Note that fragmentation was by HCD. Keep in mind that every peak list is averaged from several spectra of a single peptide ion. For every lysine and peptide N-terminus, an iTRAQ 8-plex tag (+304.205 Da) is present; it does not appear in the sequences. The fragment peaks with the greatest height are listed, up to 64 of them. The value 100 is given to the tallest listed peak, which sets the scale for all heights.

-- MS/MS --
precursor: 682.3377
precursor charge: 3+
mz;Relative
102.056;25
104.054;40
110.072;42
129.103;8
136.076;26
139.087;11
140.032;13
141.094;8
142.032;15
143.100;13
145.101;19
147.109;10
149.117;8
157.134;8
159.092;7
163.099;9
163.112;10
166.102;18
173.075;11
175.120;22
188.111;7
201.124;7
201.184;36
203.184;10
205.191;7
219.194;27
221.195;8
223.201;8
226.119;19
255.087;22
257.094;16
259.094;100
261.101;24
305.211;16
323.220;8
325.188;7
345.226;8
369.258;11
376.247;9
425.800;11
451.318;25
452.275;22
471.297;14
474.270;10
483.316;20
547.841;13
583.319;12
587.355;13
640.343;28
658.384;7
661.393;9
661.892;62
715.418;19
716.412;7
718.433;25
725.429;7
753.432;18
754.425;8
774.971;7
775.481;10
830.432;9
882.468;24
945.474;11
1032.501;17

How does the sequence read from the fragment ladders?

With m/z 682.3377 and charge 3+, the precursor has a neutral mass of 2043.991 Da.

We read the y series from the C-terminus, starting from water plus a proton (19.018):
y1 175.120: +156.102 = R
y3 345.226: +170.106 = a gap (could be A + V, or G + L/I, in either order)
y4 474.270: +129.044 = E
y5 587.355: +113.085 = L/I
y6 658.384: +71.029 = A
y7 715.418: +57.034 = G
y8 830.432: +115.014 = D
y9 945.474: +115.042 = D
y10 1032.501: +87.027 = S
What is left from the last y ion to MH+: 1012.50 = an open gap

Starting from a proton (1.007), the b series reads from the N-terminus:
b1 452.275: +451.268 = F with the terminal +304.21
b2 583.319: +131.044 = M
b3 640.343: +57.024 = G
b4 753.432: +113.089 = L/I
b5 882.468: +129.036 = E

Across the two ladders, b 882.468 to the complement of y 1032.501: 131.04 = M

That gives FMGLEMSDDGALE{170.106}R; these steps do not settle the rest. L = Leu or Ile.

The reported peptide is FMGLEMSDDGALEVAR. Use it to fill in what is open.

VA accounts for the 170.106 gap (calc. 170.106).
The peptide's calculated mass is 2043.991 Da.

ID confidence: very strong
Matched peaks: imm(E) 102.056, imm(M) 104.054, y(1) 175.120, tag ion 305.211, y(3) 345.226, b(1) 452.275, y(4) 474.270, b(2) 583.319, y(5) 587.355, b(3) 640.343, y(6) 658.384, y(7) 715.418, y(7) M+1 716.412, a(4) 725.429, b(4) 753.432, b(4) M+1 754.425, y(8) 830.432, b(5) 882.468, y(9) 945.474, y(10) 1032.501